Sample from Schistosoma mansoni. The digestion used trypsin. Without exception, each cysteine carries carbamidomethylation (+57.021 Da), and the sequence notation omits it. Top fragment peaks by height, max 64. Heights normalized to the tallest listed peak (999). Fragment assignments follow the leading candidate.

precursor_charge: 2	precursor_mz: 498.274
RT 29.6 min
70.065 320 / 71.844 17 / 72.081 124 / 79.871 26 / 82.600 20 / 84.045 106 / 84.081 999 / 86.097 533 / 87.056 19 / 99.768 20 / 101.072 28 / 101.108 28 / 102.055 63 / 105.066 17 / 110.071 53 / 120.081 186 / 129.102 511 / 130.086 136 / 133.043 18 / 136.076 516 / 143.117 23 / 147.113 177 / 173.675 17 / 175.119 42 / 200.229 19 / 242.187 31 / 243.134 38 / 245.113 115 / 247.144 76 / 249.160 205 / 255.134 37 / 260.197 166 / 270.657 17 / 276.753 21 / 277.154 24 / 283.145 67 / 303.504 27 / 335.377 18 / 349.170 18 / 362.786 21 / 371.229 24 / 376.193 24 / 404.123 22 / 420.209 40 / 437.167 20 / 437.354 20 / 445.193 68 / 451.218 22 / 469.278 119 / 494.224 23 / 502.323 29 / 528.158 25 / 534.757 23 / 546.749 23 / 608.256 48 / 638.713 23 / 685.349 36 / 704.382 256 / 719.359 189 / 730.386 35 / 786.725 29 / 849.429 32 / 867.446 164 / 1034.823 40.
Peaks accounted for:
147.113: y1 +K
260.197: y2 +L
502.323: y4 +LE
704.382: y6 +SD
867.446: y7 +Y
494.224: b4
849.429: b7 +LEL
129.102: y1-H2O
130.086: y1-NH3
242.187: y2-H2O
371.229: y3-H2O
101.108: a1
445.193: int. SDLE
84.045: imm. E-H2O
84.081: imm. K-NH3
86.097: imm. L/I
102.055: imm. E
136.076: imm. Y
Rank 1: KYSDLELK
Probability: 0.99
Modified residues: none
Chemical formula: C45H74N10O15
Matched intensity: 62%
Bonds covered: 5 of 7
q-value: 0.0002